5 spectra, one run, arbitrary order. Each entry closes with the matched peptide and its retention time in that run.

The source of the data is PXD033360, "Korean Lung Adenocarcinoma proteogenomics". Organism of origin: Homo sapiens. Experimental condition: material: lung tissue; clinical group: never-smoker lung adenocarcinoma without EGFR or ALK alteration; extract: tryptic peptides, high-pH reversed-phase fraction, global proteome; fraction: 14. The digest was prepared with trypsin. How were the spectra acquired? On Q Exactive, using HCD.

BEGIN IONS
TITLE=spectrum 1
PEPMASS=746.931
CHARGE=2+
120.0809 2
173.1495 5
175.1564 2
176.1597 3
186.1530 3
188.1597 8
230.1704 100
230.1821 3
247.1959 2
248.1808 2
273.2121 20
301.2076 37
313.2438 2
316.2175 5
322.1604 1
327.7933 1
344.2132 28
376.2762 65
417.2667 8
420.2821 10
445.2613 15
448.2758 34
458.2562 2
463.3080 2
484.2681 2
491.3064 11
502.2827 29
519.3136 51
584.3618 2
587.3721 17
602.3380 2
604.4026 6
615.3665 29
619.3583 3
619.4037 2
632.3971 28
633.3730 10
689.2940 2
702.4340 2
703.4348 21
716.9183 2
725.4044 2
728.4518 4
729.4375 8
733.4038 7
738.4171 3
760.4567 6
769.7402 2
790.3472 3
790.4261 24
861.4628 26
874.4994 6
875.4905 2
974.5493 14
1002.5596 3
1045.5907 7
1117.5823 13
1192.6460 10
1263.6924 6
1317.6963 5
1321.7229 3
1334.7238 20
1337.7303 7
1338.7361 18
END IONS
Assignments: y1 +K[+229.1629] = 376.2762, y2 +D = 491.3064, y3 +Q = 619.3583, y4 +N = 733.4038, y5 +G = 790.4261, y6 +A = 861.4628, y7 +L = 974.5493, y8 +A = 1045.5907, y9 +F = 1192.6460, b1 +[+229.1629]-A = 301.2076, b2 +F = 448.2758, b3 +A = 519.3136, b4 +L = 632.3971, b5 +A = 703.4348, b6 +G = 760.4567, b7 +N = 874.4994, b8 +Q = 1002.5596, b9 +D = 1117.5823, y3-17 = 602.3380, a1 = 273.2121, a2 = 420.2821, a4 = 604.4026, precursor-17(2+) = 738.4171, F immonium = 120.0809, whole tag = 230.1704
Top hit: [+229.1629]-AFALAGNQDK[+229.1629]
Chance of being right: 0.99
RT (min): 131.9

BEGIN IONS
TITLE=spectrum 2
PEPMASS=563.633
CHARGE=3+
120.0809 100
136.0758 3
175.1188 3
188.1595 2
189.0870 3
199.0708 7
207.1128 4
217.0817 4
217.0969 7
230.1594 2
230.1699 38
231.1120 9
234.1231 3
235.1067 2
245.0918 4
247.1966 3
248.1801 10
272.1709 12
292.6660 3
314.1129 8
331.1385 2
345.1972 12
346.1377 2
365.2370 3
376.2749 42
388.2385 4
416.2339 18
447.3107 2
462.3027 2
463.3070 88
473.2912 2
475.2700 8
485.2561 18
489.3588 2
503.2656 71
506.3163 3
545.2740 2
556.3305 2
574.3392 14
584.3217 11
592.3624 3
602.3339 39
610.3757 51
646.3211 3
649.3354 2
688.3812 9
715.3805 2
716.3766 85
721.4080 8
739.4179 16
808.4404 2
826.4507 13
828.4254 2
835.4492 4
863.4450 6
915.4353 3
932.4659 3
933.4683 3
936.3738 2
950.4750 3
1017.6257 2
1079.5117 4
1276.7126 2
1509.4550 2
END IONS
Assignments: y1 +K[+229.1629] = 376.2749, y2 +S = 463.3070, y3 +F = 610.3757, y4 +E = 739.4179, y5 +S = 826.4507, b1 +[+229.1629]-D = 345.1972, b2 +A = 416.2339, b3 +S = 503.2656, b4 +V = 602.3339, b5 +N = 716.3766, b6 +F = 863.4450, b7 +S = 950.4750, b8 +E = 1079.5117, y3-18 = 592.3624, y4-18 = 721.4080, y5-18 = 808.4404, b3-18 = 485.2561, b4-18 = 584.3217, b7-18 = 932.4659, a2 = 388.2385, a3 = 475.2700, a4 = 574.3392, a5 = 688.3812, a6 = 835.4492, internal SE-28 = 189.0870, internal SE-18 = 199.0708, internal FS-28 = 207.1128, internal SE = 217.0817, internal FS-18 = 217.0969, internal FS = 235.1067, F immonium = 120.0809, whole tag = 230.1699, b7-18 isotope = 933.4683
Top hit: [+229.1629]-DASVNFSEFSK[+229.1629]
Chance of being right: 0.99
RT (min): 149.6

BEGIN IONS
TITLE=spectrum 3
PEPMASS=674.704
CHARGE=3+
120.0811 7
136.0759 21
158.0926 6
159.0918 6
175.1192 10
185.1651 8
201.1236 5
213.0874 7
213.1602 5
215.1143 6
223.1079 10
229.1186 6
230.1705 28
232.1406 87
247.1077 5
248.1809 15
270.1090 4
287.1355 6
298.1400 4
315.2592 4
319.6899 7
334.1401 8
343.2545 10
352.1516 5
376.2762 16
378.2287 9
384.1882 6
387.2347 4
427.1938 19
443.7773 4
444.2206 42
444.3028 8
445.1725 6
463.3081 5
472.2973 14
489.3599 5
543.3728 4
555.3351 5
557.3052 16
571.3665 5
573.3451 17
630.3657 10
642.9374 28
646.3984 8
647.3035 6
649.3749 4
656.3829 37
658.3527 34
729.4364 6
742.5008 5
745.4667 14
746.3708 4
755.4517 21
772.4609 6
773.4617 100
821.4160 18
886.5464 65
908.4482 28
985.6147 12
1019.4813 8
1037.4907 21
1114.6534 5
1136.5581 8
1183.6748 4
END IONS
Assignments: y1 +R = 175.1192, y2 +G = 232.1406, y4 +PD = 444.2206, y5 +L = 557.3052, y6 +T = 658.3527, y7 +Y = 821.4160, y8 +S = 908.4482, y9 +E = 1037.4907, y10 +V = 1136.5581, b1 +[+229.1629]-L = 343.2545, b2 +E = 472.2973, b3 +T = 573.3451, b5 +TV = 773.4617, b6 +L = 886.5464, b7 +V = 985.6147, b8 +E = 1114.6534, y1-17 = 158.0926, y2-17 = 215.1143, y4-17 = 427.1938, y9-18 = 1019.4813, b3-18 = 555.3351, b4-18 = 656.3829, b5-18 = 755.4517, b9-18 = 1183.6748, a1 = 315.2592, a2 = 444.3028, a5 = 745.4667, internal VL-28 = 185.1651, internal TV = 201.1236, internal PD = 213.0874, internal VL = 213.1602, internal VE = 229.1186, internal PDG = 270.1090, internal SYT-18 = 334.1401, internal SYT = 352.1516, Y immonium = 136.0759, whole tag = 230.1705
Top hit: [+229.1629]-LETTVLVESYTLPDGR
Chance of being right: 0.99
RT (min): 165.4

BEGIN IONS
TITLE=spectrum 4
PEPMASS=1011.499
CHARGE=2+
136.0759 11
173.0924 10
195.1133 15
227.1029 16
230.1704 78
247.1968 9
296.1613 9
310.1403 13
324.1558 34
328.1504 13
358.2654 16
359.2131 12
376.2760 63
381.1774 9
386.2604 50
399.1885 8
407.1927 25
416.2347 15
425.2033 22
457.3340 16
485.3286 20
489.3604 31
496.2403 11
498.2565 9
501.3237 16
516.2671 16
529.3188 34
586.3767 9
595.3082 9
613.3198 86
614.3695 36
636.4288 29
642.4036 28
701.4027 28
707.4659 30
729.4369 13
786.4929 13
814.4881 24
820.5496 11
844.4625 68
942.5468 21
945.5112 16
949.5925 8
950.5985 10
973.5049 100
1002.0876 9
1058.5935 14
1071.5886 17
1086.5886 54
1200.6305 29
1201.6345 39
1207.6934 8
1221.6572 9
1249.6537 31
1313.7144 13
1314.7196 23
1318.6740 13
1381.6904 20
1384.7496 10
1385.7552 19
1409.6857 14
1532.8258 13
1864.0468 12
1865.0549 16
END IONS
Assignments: y5 = 516.2671, y6 +P = 613.3198, b1 +[+229.1629]-E = 359.2131, b2 +G = 416.2347, b3 +I = 529.3188, b4 +L = 642.4036, b5 +S = 729.4369, b6 +D = 844.4625, b7 +E = 973.5049, b8 +I = 1086.5886, b9 +Y = 1249.6537, b10 +C[+57.0215] = 1409.6857, y5-18 = 498.2565, y6-18 = 595.3082, a3 = 501.3237, a7 = 945.5112, a8 = 1058.5935, a9 = 1221.6572, a10 = 1381.6904, internal PET-18 = 310.1403, internal PPE = 324.1558, internal PET = 328.1504, internal PETA = 399.1885, internal PPET = 425.2033, internal PPETA = 496.2403, Y immonium = 136.0759, whole tag = 230.1704
Top hit: [+229.1629]-EGILSDEIYC[+57.0215]PPETAV
Chance of being right: 0.99
RT (min): 171.2

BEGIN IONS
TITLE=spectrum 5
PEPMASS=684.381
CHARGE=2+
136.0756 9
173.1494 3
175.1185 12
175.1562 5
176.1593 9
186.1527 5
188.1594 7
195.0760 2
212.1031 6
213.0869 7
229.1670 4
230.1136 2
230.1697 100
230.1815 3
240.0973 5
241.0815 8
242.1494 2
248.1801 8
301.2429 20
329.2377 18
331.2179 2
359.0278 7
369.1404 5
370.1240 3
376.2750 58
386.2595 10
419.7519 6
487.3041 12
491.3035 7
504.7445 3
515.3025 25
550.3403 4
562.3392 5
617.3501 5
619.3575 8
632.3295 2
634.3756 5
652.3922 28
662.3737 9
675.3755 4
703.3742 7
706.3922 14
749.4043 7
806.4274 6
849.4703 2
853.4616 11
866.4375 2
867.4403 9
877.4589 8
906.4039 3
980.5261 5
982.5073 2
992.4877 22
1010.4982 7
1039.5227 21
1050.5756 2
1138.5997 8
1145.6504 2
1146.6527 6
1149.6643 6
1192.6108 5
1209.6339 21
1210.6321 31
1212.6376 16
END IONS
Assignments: y1 +K[+229.1629] = 376.2750, y2 +N[+0.9840] = 491.3035, y3 +A = 562.3392, y4 +G = 619.3575, y5 +S = 706.3922, y6 +F = 853.4616, y7 +E = 982.5073, y8 +G = 1039.5227, b1 +[+229.1629]-V = 329.2377, b2 +G = 386.2595, b3 +E = 515.3025, b4 +F = 662.3737, b5 +S = 749.4043, b6 +G = 806.4274, b7 +A = 877.4589, b8 +N[+0.9840] = 992.4877, a1 = 301.2429, a3 = 487.3041, a4 = 634.3756, a7 = 849.4703, precursor-18(2+) = 675.3755, whole tag = 230.1697
Top hit: [+229.1629]-VGEFSGAN[+0.9840]K[+229.1629]
Chance of being right: 0.99
RT (min): 121.5